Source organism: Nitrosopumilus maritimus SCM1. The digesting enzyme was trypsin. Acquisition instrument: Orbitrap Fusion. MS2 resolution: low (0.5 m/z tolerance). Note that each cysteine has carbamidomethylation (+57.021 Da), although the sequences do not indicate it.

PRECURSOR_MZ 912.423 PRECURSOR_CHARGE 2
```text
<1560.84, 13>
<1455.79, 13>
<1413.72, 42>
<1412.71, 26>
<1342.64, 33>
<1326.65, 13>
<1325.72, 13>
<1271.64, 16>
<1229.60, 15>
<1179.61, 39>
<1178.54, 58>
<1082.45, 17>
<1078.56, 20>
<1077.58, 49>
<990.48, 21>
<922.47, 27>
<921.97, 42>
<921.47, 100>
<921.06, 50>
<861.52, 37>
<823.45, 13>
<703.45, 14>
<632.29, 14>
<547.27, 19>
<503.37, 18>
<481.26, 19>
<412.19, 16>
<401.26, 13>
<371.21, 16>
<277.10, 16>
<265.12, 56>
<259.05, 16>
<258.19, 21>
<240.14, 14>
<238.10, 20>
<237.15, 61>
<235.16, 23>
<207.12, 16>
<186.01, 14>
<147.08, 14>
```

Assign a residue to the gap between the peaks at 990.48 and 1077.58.
The spacing of 87.10 matches serine (S), whose residue mass is 87.03.

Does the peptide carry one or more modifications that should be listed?
No reportable modification.

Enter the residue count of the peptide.
Peptide length = 16 residues.

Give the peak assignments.
147.08 is y1 +K, 503.37 is y4 +NLE, 632.29 is y5 +E, 703.45 is y6 +A, 861.52 is y8 +SA, 990.48 is y9 +E, 1077.58 is y10 +S, 1178.54 is y11 +T, 1325.72 is y12 +F, 1412.71 is y13 +S, 265.12 is b2 +TY, 412.19 is b3 +F, 258.19 is y2-H2O, 371.21 is y3-H2O, 481.26 is b4-H2O, 237.15 is a2, 1078.56 is y10 isotope, 1179.61 is y11 isotope, 1326.65 is y12 isotope

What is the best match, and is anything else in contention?
TYFSFTSESAAENLEK [99%]

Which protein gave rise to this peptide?
Lysine biosynthesis enzyme LysX (Nmar_1288, A9A1K5), residues 108 to 123.